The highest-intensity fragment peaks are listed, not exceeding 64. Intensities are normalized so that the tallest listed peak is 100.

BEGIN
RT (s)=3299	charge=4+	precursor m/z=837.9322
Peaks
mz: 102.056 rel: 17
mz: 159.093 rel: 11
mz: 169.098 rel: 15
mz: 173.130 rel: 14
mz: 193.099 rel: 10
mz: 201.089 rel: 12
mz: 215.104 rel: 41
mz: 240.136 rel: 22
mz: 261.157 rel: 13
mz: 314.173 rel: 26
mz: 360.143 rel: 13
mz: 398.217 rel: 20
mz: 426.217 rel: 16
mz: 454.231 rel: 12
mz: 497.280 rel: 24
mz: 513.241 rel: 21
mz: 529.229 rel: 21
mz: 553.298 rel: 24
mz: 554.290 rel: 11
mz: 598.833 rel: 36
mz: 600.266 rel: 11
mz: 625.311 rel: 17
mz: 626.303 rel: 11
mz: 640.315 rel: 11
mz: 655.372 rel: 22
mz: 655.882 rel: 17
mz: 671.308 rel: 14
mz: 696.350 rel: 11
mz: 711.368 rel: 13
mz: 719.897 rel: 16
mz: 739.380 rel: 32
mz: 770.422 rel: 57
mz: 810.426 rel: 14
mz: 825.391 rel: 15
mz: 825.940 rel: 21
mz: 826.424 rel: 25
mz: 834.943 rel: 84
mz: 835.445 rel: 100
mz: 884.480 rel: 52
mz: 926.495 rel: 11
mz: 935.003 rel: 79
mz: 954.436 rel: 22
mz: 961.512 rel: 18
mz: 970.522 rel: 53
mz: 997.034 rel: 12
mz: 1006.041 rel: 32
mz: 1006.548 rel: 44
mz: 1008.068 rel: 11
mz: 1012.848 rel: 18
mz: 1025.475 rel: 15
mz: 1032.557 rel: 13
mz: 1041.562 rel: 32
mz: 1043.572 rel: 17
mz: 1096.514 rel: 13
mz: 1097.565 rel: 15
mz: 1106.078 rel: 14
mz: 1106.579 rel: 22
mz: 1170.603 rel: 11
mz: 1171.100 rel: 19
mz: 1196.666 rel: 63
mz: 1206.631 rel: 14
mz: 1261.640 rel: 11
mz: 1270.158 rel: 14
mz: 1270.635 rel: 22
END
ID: VDVPAAWAGAAEEAAATVETELPAFIRDVHNK
Posterior probability: 99%
Close rivals: none found
Modifications: none
Molecular formula: C149H230N40O48
Matched intensity: 76%
Protein: Pyruvate:ferredoxin oxidoreductase (DEACI_1060, A0A8S0XVN2)
Protein positions: 614-645
Interpreted peaks:
Imm-E 102.06
Imm-W 159.09
int PA 169.10
int AE 201.09
b2 215.10
int PAA 240.14
y2 261.16
b3 314.17
int ETE 360.14
y3 398.22
int PAAW 426.22
b6 553.30
y10²⁺ 598.83
y11²⁺ 655.37
y12²⁺ 719.90
b7 739.38
y13²⁺ 770.42
b8 810.43
y14-H2O²⁺ 825.94
y14-NH3²⁺ 826.42
y14²⁺ 834.94
y14²⁺ 13C 835.45
y15²⁺ 884.48
y16-NH3²⁺ 926.50
y16²⁺ 935.00
y17-H2O²⁺ 961.51
y17²⁺ 970.52
y18-H2O²⁺ 997.03
y18²⁺ 1006.04
y18²⁺ 13C 1006.55
y19-H2O²⁺ 1032.56
y19²⁺ 1041.56
y20-NH3²⁺ 1097.57
y20²⁺ 1106.08
y20²⁺ 13C 1106.58
y21²⁺ 1170.60
y21²⁺ 13C 1171.10
y10 1196.67
y24-NH3²⁺ 1261.64
y24²⁺ 1270.16

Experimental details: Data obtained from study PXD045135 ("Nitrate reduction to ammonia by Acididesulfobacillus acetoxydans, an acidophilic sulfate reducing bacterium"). The sample originates from Acididesulfobacillus acetoxydans. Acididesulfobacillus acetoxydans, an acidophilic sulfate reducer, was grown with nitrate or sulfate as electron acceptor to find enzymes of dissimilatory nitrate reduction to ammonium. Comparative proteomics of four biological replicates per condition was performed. Recorded for this sample: strain: DSM 29876; material: cells; medium: anoxic basal medium with glycerol and yeast extract; time: mid-exponential phase; treatment: nitrate as electron acceptor (20 mM nitrate). The protein sample was treated with trypsin for digestion. Tandem mass spectra were obtained on Orbitrap Exploris 480 by means of HCD fragmentation.